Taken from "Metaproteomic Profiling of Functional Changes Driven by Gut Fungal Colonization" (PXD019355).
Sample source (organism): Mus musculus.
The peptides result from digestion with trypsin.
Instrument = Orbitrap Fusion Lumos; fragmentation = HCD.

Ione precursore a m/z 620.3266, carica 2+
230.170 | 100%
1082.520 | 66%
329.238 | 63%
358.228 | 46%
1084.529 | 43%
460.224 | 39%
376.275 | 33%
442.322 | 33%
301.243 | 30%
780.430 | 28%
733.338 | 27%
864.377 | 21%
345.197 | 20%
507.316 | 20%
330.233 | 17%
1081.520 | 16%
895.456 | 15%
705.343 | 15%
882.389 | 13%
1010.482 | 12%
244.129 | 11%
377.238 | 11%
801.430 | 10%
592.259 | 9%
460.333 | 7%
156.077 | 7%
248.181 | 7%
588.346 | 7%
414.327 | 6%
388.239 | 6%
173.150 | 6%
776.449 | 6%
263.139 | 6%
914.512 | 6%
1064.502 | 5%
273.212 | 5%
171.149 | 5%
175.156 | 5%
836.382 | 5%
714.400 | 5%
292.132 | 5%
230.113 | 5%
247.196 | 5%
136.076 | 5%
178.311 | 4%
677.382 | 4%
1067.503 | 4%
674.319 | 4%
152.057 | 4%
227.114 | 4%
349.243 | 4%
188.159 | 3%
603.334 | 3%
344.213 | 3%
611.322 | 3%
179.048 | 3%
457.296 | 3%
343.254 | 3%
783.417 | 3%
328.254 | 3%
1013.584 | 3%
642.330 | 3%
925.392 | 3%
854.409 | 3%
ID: (+229.16)-DDTESSK(+229.16) (tentative)
Marked peaks: whole tag = 230.170, b1+ = 345.197, y1+ = 376.275, b2+ = 460.224, prec-H2O++ = 611.322, y5+ = 780.430, a6+ = 836.382, b6+ = 864.377, y6+ = 895.456